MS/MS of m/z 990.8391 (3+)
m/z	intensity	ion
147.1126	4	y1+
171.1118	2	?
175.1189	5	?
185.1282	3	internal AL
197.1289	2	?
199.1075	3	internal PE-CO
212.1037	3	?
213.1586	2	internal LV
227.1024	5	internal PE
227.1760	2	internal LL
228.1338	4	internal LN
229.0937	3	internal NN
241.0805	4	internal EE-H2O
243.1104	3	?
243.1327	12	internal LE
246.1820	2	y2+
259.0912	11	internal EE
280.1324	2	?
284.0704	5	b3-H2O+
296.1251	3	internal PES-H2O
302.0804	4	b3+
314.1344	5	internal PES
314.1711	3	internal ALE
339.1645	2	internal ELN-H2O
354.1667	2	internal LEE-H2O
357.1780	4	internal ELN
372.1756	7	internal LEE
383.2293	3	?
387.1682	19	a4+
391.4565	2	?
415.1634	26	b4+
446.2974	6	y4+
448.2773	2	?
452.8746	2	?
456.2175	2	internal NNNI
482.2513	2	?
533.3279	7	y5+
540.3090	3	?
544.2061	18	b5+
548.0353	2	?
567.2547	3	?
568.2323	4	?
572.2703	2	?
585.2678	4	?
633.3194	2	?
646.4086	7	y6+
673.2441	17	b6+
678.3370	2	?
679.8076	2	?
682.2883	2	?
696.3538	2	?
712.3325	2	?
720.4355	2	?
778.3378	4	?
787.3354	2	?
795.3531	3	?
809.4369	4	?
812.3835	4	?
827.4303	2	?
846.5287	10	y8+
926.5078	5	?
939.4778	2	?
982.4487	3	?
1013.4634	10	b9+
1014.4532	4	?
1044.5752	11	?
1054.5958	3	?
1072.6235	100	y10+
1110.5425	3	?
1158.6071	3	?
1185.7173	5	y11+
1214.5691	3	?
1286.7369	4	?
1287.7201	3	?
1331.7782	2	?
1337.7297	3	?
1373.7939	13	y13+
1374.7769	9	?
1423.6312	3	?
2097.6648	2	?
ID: C[Pyro-carbamidomethyl]SALEELNLENNNISTLPESLLSSLVK
Match probability: 0.70
Runners-up: none
Measured neutral mass: 2969.495 Da

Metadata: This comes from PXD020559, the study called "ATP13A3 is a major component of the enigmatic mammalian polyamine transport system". Species: Cricetulus griseus. The study asks why mutant Chinese hamster ovary cells (CHO-MG) take up less polyamine and resist the polyamine synthesis inhibitor MGBG. Label-free membrane proteomics compared four biological replicates each of wild-type CHO and CHO-MG cells, alongside genome sequencing and knockdown or complementation of ATP13A3. Sample conditions: strain: CHO cells; material: cells; extract: membrane fraction. Proteins were cut into peptides with trypsin. Instrument of acquisition: Q Exactive HF. Note that fragments of known charge are reported as if singly charged.